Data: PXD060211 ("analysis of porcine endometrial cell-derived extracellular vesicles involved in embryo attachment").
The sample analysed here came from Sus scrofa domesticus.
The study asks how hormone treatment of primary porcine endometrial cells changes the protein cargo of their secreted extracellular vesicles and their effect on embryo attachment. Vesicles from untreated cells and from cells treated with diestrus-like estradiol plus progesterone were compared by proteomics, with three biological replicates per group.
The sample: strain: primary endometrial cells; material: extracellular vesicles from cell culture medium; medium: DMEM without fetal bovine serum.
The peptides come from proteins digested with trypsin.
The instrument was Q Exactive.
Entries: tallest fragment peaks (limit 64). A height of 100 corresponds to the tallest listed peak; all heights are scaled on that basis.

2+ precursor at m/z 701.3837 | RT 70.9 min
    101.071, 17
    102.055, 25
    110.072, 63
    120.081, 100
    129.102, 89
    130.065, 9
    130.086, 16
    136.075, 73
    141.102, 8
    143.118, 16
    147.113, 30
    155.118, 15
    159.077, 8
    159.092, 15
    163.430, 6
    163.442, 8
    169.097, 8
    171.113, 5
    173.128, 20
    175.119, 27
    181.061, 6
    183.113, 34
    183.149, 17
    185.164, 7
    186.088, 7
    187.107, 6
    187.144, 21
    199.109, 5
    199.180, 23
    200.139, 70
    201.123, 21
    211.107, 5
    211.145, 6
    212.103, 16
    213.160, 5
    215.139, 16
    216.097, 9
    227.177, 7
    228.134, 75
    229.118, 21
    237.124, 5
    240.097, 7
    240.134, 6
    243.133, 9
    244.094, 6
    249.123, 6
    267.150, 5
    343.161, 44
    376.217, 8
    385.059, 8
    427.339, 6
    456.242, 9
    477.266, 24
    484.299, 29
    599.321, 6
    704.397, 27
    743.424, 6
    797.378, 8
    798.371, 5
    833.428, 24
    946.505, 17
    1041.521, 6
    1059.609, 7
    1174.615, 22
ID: NLDLLEGAVTSAAK (99%)
PTMs: none
Chemical formula: C60H104N16O22
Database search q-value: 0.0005
Precursor neutral mass: 1400.753 Da
Order not fixed by the main ion series: N1-L2, G7-V9, S11-A13
Ion assignments: 147.113: y(1)+ +K; 376.217: y(4)+ +SAA; 477.266: y(5)+ +T; 704.397: y(8)+ +GAV; 833.428: y(9)+ +E; 946.505: y(10)+ +L; 1059.609: y(11)+ +L; 1174.615: y(12)+ +D; 228.134: b(2)+ +NL; 343.161: b(3)+ +D; 456.242: b(4)+ +L; 129.102: y(1)-H2O+; 130.086: y(1)-NH3+; 201.123: y(2)-NH3+; 211.107: b(2)-NH3+; 200.139: a(2)+; 102.055: imm E